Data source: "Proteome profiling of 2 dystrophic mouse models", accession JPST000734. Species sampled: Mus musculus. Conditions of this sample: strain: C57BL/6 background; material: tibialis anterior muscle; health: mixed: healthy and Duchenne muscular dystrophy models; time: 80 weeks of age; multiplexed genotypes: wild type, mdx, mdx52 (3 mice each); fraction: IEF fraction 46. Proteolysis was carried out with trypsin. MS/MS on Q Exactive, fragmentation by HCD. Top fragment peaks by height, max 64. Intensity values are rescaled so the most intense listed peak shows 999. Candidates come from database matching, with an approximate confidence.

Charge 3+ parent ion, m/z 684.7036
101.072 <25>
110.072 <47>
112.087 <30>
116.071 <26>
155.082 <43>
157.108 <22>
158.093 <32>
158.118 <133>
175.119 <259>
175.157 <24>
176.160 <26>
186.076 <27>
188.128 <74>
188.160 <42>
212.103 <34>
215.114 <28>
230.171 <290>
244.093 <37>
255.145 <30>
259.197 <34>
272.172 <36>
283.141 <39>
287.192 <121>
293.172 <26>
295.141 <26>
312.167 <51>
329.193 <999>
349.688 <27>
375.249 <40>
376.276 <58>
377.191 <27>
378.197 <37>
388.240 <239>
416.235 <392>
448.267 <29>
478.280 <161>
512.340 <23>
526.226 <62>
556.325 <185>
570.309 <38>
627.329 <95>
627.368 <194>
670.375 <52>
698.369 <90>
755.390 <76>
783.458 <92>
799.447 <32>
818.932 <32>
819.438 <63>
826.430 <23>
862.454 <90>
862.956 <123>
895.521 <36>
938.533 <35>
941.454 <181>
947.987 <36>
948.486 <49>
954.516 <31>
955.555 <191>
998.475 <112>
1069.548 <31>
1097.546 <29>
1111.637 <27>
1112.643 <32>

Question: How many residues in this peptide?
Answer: Its length is 18 residues.

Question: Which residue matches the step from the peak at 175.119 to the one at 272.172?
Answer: The separation is 97.053, consistent with proline (P) at residue mass 97.053.

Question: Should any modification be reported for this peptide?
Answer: Modified: yes (a TMT 6/10/11-plex tag on the N-terminus and a TMT 6/10/11-plex tag on K14).

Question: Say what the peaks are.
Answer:
175.119 → y1+ +R
272.172 → y2+ +P
329.193 → y3+ +G
955.555 → y7+
478.280 → y7++
1111.637 → y9+ +GV
556.325 → y9++
818.932 → y16++
287.192 → b1+ +[TMT6plex]-G
416.235 → b2+ +E
570.309 → b4+ +PG
627.329 → b5+ +G
698.369 → b6+ +A
755.390 → b7+ +G
826.430 → b8+ +A
941.454 → b9+ +D
998.475 → b10+ +G
1097.546 → b11+ +V
862.454 → b15++
157.108 → y1-H2O+
158.093 → y1-NH3+
255.145 → y2-NH3+
312.167 → y3-NH3+
938.533 → y7-NH3+
259.197 → a1+
388.240 → a2+
670.375 → a6+
1069.548 → a11+
155.082 → PG internal
212.103 → PGG internal
244.093 → GAD internal
283.141 → PGGA internal
512.340 → PGK[TMT6plex] internal
627.368 → PGK[TMT6plex]D internal
112.087 → imm(R-NH3)
230.171 → intact tag
862.956 → b15++ isotope
1112.643 → y9+ isotope

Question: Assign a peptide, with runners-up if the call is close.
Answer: [TMT6plex]-GEPGGAGADGVPGK[TMT6plex]DGPR
Certainty: secure

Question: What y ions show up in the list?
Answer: y1, y2, y3, y7, y9 and y16.

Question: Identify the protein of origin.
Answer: Collagen alpha-1(III) chain (Col3a1, P08121), residues 743 to 760.

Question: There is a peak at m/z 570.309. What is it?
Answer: At m/z 570.309 the ion is b4+, which denotes the first 4 residues (GEPG), charge 1+.